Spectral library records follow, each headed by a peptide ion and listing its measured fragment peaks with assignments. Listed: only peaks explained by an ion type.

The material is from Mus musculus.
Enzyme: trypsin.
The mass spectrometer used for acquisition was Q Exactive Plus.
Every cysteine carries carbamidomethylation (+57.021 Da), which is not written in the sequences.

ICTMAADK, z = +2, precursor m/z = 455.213
"74.0607","4" "T immonium"
"84.0813","23" "K-17 immonium"
"86.0970","100" "L/I immonium"
"88.0399","4" "D immonium"
"104.0532","18" "M immonium"
"129.1023","25" "y1-18"
"130.0863","8" "y1-17"
"133.0429","4" "C(cam) immonium"
"147.1126","14" "y1"
"246.1265","3" "a2"
"262.1384","8" "y2"
"274.1221","7" "b2"
"304.1322","4" "internal TMA"
"333.1769","7" "y3"
"404.2141","9" "y4"
"535.2564","6" "y5"
"636.2991","18" "y6"
"796.3313","12" "y7"
Confidence: almost certain

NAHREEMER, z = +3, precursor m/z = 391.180
"84.0452","24" "E-18 immonium"
"87.0562","60" "a1"
"102.0558","20" "E immonium"
"104.0533","12" "M immonium"
"110.0719","66" "H immonium"
"112.0878","20" "R-17 immonium"
"158.0930","78" "a2"
"169.0610","11" "b2-17"
"175.1197","91" "y1"
"186.0883","11" "b2"
"209.1036","10" "internal AH"
"287.1335","5" "y2-17"
"304.1608","16" "y2"
"329.4878","13" "y7^3"
"425.1997","34" "y6^2"
"435.2030","31" "y3"
"485.2147","14" "y7-17^2"
"493.7287","100" "y7^2"
"520.7358","4" "y8-17^2"
"529.2476","36" "y8^2"
"564.2441","13" "y4"
"675.2775","11" "y5-18"
"693.2871","28" "y5"
"832.3677","7" "y6-17"
Confidence: almost certain

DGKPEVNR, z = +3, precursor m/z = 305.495
"70.0659","67" "P immonium"
"72.0815","89" "V immonium"
"84.0450","18" "E-18 immonium"
"84.0814","36" "K-17 immonium"
"87.0559","5" "N immonium"
"88.0399","56" "a1"
"102.0554","14" "E immonium"
"112.0871","5" "R-17 immonium"
"145.0606","4" "a2"
"158.0924","5" "y1-17"
"175.1190","26" "y1"
"186.1237","13" "internal GK"
"199.1076","11" "internal PE-28"
"227.1023","17" "internal PE"
"272.1353","29" "y2-17"
"283.1400","9" "b3-18"
"289.1618","100" "y2"
"298.6610","5" "y5-18^2"
"307.6664","14" "y5^2"
"380.1933","5" "b4-18"
"388.2303","30" "y3"
"398.2078","4" "b4"
"499.2617","22" "y4-18"
"517.2730","12" "y4"
"527.2474","8" "b5"
"614.3249","45" "y5"
Confidence: almost certain

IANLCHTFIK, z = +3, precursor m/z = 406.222
"86.0968","100" "L/I immonium"
"110.0714","18" "H immonium"
"120.0808","52" "F immonium"
"129.1021","25" "y1-18"
"130.0861","13" "y1-17"
"133.0429","3" "C(cam) immonium"
"147.1124","20" "y1"
"157.1333","10" "a2"
"158.0921","3" "internal AN-28"
"185.1285","5" "b2"
"186.0870","11" "internal AN"
"260.1963","9" "y2"
"508.3091","4" "y4"
"645.3723","6" "y5"
"805.4001","10" "y6"
"918.4698","4" "y7"
Confidence: almost certain

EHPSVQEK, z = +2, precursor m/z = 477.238
"70.0658","11" "P immonium"
"72.0816","5" "V immonium"
"84.0453","5" "E-18 immonium"
"84.0814","7" "K-17 immonium"
"101.0716","2" "Q immonium"
"102.0555","4" "a1"
"110.0716","23" "H immonium"
"129.1024","13" "y1-18"
"130.0865","6" "y1-17"
"147.1128","8" "y1"
"167.0826","1" "internal PS-18"
"185.0926","4" "internal PS"
"239.1139","16" "a2"
"240.0974","1" "internal QE-18"
"249.0984","78" "b2-18"
"258.1088","4" "internal QE"
"258.1454","4" "y2-18"
"266.1499","3" "internal PSV-18"
"267.1089","67" "b2"
"276.1541","1" "y2"
"284.1605","4" "internal PSV"
"386.2016","5" "y3-18"
"387.1872","9" "y3-17"
"404.2139","9" "y3"
"412.2189","14" "internal PSVQ"
"503.2826","8" "y4"
"532.2492","1" "b5-18"
"541.2598","11" "internal PSVQE"
"590.3156","8" "y5"
"669.3582","8" "y6-18"
"670.3427","4" "y6-17"
"687.3672","100" "y6"
Confidence: almost certain